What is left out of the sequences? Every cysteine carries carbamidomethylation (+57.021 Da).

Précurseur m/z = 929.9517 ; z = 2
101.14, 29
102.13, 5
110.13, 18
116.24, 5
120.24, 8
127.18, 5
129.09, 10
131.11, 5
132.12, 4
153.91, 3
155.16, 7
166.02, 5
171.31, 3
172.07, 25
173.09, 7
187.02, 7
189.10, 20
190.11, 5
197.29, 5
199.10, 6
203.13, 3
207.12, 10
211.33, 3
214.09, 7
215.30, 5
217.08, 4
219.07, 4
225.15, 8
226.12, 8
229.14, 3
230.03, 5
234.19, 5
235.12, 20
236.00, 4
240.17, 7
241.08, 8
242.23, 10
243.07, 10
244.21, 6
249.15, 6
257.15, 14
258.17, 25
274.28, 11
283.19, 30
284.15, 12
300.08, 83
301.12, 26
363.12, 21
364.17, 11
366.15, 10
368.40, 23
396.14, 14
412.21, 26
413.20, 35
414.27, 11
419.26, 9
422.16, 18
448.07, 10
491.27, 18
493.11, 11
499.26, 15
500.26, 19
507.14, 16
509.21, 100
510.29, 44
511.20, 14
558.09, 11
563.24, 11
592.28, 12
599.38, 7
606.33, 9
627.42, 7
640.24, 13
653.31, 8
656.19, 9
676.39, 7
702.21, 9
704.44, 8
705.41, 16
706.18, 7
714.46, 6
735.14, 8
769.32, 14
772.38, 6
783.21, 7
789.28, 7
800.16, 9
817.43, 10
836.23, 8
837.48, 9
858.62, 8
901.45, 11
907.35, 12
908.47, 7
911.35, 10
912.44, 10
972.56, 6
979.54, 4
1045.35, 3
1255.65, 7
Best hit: GNQLQEFAAMLM[+15.9949]PHQK (toss-up, 55%); GNQLQEFAAM[+15.9949]LMPHQK (toss-up, 40%)
The doubt is over which residue is modified.
Observed mass: 1857.889 Da
Explained peaks for the first candidate: 509.21 = y4; 300.08 = b3; 510.29 = y4 M+1; 413.20 = b4; 283.19 = b3-NH3; 412.21 = y3; 172.07 = b2; 258.17 = y2-NH3; 491.27 = y4-H2O; 110.13 = imm H; 257.15 = y2-H2O; 769.32 = y6; 396.14 = b4-NH3; 414.27 = b4 M+1; 901.45 = y15++; 129.09 = y1-H2O; 817.43 = b7; 656.19 = y5; 653.31 = b6-NH3; 155.16 = b2-NH3; 789.28 = a7

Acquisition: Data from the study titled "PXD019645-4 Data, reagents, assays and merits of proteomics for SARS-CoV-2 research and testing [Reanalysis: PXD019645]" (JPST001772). Digest: trypsin. The experiment used Orbitrap Fusion Lumos as its mass spectrometer. Fragments were measured at unit resolution, so match them within 0.5 m/z.